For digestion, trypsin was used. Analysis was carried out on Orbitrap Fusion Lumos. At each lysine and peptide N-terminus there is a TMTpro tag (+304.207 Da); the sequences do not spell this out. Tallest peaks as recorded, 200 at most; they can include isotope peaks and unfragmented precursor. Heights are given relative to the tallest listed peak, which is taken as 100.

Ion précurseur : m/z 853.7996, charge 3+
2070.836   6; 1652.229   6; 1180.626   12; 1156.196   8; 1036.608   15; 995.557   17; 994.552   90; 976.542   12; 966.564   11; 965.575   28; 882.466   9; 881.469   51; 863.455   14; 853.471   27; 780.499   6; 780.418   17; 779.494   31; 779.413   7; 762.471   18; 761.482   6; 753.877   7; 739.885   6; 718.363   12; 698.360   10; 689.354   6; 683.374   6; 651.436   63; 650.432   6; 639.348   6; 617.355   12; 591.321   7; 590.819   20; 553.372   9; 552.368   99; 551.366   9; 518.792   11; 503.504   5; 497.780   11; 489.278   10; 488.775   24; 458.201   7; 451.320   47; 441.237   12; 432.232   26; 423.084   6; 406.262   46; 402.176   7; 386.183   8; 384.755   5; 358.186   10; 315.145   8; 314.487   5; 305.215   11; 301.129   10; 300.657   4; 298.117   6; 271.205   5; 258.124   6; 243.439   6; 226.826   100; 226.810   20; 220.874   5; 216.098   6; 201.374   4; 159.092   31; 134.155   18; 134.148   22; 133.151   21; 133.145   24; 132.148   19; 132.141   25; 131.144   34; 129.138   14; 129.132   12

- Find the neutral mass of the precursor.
  Applying (m/z − 1.00728) × 3 yields 2558.377 Da.

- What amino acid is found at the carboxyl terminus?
  Lysine [K].

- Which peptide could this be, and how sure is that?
  TPGGYTIWNTGAAWQVTK 0.99

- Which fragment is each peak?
  y2 552.37 | b7 994.55 | y3 651.44 | b6 881.47 | y1 451.32 | b1 406.26 | reporter 131.14 | y4 779.49 | immonium W 159.09 | y5 965.58 | a6 853.47 | reporter 132.14 | reporter 133.15 | reporter 134.15 | reporter 133.15 | reporter 132.15 | y4-17 762.47 | reporter 134.16 | b7 M+1 995.56 | b5 780.42 | y6 1036.61 | reporter 129.14 | b6-18 863.46 | b7-18 976.54 | b8 1180.63 | b4 617.36 | reporter 129.13 | tag ion 305.22 | WN internal 301.13 | y2 M+1 553.37 | b6 M+1 882.47 | AWQ internal 386.18 | WQ internal 315.15 | WNT internal 402.18 | AW internal 258.12 | y4 M+1 780.50 | y4-18 761.48 | NT internal 216.10